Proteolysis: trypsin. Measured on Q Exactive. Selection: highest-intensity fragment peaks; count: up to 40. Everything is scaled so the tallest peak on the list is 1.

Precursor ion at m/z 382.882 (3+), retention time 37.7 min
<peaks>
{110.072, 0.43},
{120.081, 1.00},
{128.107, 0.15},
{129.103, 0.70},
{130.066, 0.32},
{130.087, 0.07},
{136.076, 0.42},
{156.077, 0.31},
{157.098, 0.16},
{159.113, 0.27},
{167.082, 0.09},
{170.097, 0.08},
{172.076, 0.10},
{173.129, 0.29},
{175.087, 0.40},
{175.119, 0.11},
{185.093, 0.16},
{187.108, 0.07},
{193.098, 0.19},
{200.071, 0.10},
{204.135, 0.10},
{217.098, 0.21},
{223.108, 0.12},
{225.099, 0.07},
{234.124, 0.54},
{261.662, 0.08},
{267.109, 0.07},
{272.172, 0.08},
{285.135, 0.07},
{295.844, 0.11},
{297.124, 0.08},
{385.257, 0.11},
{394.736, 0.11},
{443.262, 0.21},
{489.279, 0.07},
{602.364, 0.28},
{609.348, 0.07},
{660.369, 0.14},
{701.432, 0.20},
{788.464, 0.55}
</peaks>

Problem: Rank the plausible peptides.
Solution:
1) NFPSVLREGK (0.99)

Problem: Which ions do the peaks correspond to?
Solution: immonium F (120.081) | y1-H2O (129.103) | y7 (788.464) | a2 (234.124) | y5 (602.364) | y8++ (443.262) | y6 (701.432) | y7++ (394.736) | y8+++ (295.844) | y2 (204.135) | y2-NH3 (187.108) | y4 (489.279) | y1-NH3 (130.087)